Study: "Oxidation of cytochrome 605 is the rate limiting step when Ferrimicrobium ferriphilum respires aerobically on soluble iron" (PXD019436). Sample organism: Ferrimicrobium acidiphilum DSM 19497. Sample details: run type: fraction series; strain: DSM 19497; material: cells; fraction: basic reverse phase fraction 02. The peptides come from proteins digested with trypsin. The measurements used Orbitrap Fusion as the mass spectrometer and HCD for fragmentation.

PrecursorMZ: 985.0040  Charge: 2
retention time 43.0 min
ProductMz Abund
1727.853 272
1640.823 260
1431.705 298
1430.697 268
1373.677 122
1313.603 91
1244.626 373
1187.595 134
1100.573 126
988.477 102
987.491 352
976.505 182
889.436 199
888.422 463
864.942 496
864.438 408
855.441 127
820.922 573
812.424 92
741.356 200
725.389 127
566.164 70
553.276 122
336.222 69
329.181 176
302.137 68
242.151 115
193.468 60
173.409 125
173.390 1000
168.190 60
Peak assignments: 553.276 is y5, 741.356 is y7 +TS, 888.422 is y8 +F, 987.491 is y9 +V, 1100.573 is y10 +L, 1187.595 is y11 +S, 1244.626 is y12 +G, 1373.677 is y13 +E, 1430.697 is y14 +G, 1640.823 is y16 +PL, 820.922 is y16 2+, 1727.853 is y17 +S, 864.438 is y17 2+, 242.151 is b2 +LQ, 329.181 is b3 +S, 725.389 is b7, 855.441 is y17-H2O 2+, 976.505 is p-NH3 2+, 864.942 is y17 2+ iso1, 1431.705 is y14 iso1
First choice: LQSPLGEGSLVFTSGSFSR, confident
Modified residues: none
Chemical formula: C87H137N23O29
Calculated monoisotopic mass: 1967.9953 Da
Explained intensity: 73%
Backbone bonds with an ion: 11 of 18
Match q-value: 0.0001
Organism: Ferrimicrobium acidiphilum
Observed mass: 1967.993 Da
Order taken from the database: L1-Q2, P4-L5, T13-S14, G15-R19